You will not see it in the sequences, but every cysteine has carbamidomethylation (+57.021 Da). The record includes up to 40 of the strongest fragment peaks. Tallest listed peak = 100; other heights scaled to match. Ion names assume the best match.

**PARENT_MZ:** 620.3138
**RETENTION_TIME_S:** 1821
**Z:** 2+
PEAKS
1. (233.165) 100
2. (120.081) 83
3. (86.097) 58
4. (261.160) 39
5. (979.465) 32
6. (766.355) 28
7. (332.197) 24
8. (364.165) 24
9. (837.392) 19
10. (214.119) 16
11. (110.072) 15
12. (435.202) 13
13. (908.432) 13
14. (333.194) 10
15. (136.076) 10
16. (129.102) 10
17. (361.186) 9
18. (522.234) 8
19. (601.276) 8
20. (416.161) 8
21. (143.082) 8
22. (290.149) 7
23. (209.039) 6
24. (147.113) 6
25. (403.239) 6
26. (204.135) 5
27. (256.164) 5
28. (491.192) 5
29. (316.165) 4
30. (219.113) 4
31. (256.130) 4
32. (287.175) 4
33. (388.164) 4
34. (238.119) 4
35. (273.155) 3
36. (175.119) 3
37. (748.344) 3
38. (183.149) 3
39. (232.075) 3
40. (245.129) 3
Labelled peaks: Imm-L/I at 86.097, Imm-F at 120.081, y1-H2O at 129.102, internal AA at 143.082, y1 at 147.113, y2 at 204.135, internal AAA at 214.119, internal AF at 219.113, internal AC at 232.075, a2 at 233.165, internal PSA-H2O at 238.119, internal FP at 245.129, internal PSA at 256.130, internal IAA at 256.164, b2 at 261.160, internal AAF at 290.149, internal AFP at 316.165, b3 at 332.197, internal AAAF at 361.186, y3 at 364.165, internal PSAC at 416.161, y4 at 435.202, y5 at 522.234, y6-H2O at 601.276, y7-H2O at 748.344, y7 at 766.355, y8 at 837.392, y9 at 908.432, y10 at 979.465
Peptide: FIAAAFPSACGK - high
Chemical formula: C57H86N14O15S
Monoisotopic mass: 1238.6118 Da
Error: +1.0 ppm
Backbone bonds with an ion: 9 of 11
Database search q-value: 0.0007
Taxon: Trichuris suis

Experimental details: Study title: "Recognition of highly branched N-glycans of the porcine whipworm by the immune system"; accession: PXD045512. The sample derives from Trichuris suis. SDS-PAGE band excised, reduced, alkylated, in-gel trypsin digestion; nano-LC on Acclaim PepMap C18 (25 cm) with acetonitrile/formic acid gradient; Q Exactive HF Orbitrap, positive mode, top-10 HCD data-dependent acquisition. Protease for the digest: trypsin.